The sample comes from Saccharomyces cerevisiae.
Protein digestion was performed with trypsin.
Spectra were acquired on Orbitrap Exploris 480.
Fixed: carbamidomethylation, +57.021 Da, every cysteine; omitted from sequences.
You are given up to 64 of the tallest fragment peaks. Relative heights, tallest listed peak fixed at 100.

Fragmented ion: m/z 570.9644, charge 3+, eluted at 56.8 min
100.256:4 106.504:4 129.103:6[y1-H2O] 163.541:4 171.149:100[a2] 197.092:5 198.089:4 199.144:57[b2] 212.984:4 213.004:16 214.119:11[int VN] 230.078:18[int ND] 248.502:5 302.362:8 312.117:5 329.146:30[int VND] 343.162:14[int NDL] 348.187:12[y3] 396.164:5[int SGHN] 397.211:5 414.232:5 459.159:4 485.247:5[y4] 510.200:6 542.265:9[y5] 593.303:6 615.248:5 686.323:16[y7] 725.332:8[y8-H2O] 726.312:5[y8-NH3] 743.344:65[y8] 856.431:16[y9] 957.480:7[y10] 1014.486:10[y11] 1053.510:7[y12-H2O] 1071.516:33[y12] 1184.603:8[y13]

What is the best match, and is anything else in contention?
VVVNDLGGTLGGSGHNSK [99%]

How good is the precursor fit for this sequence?
m/z (calc) = 570.9638; error = +1.0 ppm.